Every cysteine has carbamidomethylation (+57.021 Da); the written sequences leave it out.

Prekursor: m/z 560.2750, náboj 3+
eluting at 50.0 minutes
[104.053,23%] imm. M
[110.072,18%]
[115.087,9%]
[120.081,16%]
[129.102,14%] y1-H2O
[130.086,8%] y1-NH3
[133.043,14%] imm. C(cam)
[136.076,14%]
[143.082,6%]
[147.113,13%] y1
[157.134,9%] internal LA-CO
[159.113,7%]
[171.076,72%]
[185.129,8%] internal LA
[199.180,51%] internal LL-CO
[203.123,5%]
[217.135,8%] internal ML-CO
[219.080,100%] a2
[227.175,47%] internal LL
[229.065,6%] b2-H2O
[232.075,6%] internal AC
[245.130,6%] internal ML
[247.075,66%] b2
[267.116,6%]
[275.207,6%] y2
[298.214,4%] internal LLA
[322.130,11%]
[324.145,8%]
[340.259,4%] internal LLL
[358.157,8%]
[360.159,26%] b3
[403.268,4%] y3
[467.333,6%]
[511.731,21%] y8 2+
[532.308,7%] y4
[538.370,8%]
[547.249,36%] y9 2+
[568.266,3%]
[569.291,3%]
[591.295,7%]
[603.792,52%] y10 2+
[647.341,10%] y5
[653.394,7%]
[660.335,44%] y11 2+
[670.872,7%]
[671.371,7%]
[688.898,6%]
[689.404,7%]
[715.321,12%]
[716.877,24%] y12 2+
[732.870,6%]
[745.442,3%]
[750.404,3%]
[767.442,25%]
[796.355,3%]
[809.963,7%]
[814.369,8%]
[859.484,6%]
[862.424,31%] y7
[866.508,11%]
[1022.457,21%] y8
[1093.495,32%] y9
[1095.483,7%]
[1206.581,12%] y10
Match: DMLLLACSQDEQKK
Reliability: 0.99
Modified residues: only the fixed ones; Molecular formula: C69H119N19O25S2; Theoretical neutral mass: 1677.8066 Da; Precursor error: -2.0 ppm; Matched intensity: 68%; Source protein: Rho-associated protein kinase 1 (ROCK1, Q13464)

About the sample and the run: Sampled organism(s): Homo sapiens. Recorded for this sample: extract: whole proteome; method: triplex SILAC (light/medium/heavy), basic reversed-phase fractionation, Q Exactive; silac mix: light DMSO, medium lenalidomide 1 uM, heavy lenalidomide 10 uM; fraction: 01. Proteins were cut into peptides with trypsin. Which fragmentation method? HCD.